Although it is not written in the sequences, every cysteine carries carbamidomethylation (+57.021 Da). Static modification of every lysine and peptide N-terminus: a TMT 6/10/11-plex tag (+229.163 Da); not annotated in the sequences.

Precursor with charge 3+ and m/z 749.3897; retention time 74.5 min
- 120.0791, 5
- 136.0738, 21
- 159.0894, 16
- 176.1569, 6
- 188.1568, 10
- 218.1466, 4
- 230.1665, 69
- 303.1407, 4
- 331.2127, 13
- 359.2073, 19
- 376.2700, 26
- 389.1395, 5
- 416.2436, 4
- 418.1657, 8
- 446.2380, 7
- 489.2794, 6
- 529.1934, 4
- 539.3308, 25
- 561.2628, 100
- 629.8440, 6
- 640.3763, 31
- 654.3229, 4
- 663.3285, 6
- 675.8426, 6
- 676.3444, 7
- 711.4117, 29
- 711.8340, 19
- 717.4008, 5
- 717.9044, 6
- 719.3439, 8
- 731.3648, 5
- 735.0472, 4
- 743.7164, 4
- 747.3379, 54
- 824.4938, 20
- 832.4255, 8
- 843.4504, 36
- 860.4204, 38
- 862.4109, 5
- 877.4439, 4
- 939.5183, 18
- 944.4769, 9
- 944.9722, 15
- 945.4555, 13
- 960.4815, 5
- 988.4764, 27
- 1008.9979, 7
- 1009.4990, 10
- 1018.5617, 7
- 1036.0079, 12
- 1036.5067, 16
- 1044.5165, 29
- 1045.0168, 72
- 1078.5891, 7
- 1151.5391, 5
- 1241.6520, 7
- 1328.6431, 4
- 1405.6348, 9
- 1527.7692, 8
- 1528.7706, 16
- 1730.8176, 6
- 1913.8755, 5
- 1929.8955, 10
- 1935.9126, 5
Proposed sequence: ESDWLQYRDLATYK, very high
Calculated monoisotopic mass: 2245.1785 Da; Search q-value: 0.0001; Neutral mass: 2245.147 Da; Residues the ladder does not order: none
What each peak is:
- 561.2628: b3
- 230.1665: cleaved tag
- 747.3379: b4
- 860.4204: b5
- 843.4504: y11^2
- 640.3763: y3
- 711.4117: y4
- 988.4764: b6
- 376.2700: y1
- 539.3308: y2
- 136.0738: immonium Y
- 824.4938: y5
- 711.8340: b9^2
- 359.2073: b1
- 939.5183: y6
- 159.0894: immonium W
- 944.9722: y13^2 13C
- 331.2127: a1
- 944.4769: y13^2
- 1405.6348: b9-NH3
- 719.3439: a4
- 832.4255: a5
- 1241.6520: y8-NH3
- 1078.5891: y7-NH3
- 446.2380: b2
- 629.8440: y8^2
- 1151.5391: b7
- 960.4815: a6
- 389.1395: int(SDW)
- 654.3229: b8^2
- 743.7164: parent-NH3^3

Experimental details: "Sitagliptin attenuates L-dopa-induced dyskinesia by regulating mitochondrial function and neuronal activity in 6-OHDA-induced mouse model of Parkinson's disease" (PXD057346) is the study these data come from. Sample species: Mus musculus. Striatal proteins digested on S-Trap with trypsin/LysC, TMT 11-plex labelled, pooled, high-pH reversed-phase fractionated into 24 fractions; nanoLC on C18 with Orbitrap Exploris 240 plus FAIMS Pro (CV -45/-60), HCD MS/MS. Sample conditions: run type: fraction series; material: striatum; mixed conditions: vehicle + L-dopa and sitagliptin + L-dopa; fraction: fraction 01. Enzyme: trypsin. Fragment spectra were generated by HCD and measured on Orbitrap Exploris 240.